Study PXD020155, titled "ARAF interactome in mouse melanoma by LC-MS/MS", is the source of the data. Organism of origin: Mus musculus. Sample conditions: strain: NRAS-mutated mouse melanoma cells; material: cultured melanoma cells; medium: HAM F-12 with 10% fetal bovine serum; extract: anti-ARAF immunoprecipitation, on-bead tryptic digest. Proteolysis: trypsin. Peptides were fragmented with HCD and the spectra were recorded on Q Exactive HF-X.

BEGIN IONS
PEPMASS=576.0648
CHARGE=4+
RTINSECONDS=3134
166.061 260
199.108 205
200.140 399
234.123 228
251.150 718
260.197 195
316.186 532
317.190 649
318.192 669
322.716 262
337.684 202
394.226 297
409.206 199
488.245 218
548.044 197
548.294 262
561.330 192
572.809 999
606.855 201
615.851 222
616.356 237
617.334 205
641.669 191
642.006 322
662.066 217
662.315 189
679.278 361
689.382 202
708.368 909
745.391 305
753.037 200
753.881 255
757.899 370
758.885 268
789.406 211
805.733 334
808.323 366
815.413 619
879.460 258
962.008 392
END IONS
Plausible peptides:
#1 LHKPPVDVGVDSREVEHFLK (90%)
PTMs: none
Chemical formula: C104H165N29O30
Theoretical neutral mass: 2300.2277 Da
Error: +1.0 ppm
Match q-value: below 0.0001
Organism: Mus musculus
Neutral mass: 2300.230 Da
Residues whose order the peaks leave open: L1-H2, P4-V6, G9-D11, S12-E16, H17-F18, L19-K20
Assigned peaks: 260.197: y2, 572.809: y9^2, 708.368: y12^2, 757.899: y13^2, 815.413: y14^2, 962.008: y17^2, 641.669: y17^3, 251.150: b2, 394.226: b7^2, 879.460: b16^2, 409.206: int(PPVD), 642.006: y17^3+i